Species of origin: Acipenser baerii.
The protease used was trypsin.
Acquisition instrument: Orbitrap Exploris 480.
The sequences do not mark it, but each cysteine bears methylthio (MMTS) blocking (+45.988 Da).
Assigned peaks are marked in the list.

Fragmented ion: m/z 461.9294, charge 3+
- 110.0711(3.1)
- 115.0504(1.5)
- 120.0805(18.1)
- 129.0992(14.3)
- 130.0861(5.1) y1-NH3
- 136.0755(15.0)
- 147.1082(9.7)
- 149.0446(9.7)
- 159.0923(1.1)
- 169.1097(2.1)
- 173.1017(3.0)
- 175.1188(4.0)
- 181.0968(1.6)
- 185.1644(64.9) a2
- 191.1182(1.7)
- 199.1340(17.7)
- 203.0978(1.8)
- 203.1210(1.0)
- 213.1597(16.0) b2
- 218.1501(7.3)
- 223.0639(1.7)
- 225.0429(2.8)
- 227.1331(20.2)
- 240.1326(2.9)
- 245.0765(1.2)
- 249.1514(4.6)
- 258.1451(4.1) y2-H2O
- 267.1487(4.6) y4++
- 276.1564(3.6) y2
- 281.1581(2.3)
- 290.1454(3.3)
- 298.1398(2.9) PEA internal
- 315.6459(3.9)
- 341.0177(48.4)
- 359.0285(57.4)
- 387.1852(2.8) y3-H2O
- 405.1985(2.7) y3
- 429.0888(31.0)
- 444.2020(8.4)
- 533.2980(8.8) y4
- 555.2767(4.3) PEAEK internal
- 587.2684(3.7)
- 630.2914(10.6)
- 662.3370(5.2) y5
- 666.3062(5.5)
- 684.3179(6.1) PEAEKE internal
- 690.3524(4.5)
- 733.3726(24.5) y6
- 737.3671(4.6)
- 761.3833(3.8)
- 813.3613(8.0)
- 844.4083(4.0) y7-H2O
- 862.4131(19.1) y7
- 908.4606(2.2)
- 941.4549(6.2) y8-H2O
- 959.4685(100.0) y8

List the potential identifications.
VILVPEAEKEEK, near certain, 99%

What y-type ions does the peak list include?
y2, y3, y4, y5, y6, y7 and y8.

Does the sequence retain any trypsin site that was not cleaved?
1, after K9.

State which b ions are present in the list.
b2.